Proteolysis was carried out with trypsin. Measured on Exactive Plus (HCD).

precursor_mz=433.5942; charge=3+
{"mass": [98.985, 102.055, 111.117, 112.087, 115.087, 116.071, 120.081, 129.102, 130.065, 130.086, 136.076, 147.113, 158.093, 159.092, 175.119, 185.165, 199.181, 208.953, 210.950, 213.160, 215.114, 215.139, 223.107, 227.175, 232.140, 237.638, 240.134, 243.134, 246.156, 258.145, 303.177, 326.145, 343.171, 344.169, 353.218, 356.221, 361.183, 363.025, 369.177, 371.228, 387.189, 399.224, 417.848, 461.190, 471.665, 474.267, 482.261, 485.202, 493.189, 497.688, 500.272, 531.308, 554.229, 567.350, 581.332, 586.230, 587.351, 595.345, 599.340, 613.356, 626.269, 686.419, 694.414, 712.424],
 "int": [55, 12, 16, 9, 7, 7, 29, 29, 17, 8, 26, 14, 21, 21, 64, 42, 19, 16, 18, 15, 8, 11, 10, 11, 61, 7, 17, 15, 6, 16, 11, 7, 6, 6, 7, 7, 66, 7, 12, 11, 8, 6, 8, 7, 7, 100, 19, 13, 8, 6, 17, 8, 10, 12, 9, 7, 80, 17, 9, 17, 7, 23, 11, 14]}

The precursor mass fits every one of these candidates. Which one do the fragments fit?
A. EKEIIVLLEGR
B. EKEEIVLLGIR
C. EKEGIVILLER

A. Matched b and y fragment ions: 12 for A, 3 for B and 3 for C.

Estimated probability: 0.99
Fragment annotation:
a1 102.055
imm(R-NH3) 112.087
y1-NH3 158.093
y1 175.119
int. IV-CO 185.165
int. II-CO 199.181
int. IV 213.160
y2-NH3 215.114
int. EI-CO 215.139
int. II 227.175
y2 232.140
y4²⁺ 237.638
b2-H2O 240.134
int. EI 243.134
b2 258.145
y3-H2O 343.171
int. KEI-H2O 353.218
int. EII 356.221
y3 361.183
b3-H2O 369.177
int. KEI 371.228
b3 387.189
y4 474.267
b4-H2O 482.261
b4 500.272
y5 587.351
b5-H2O 595.345
b5 613.356
y6 686.419
b6-H2O 694.414
b6 712.424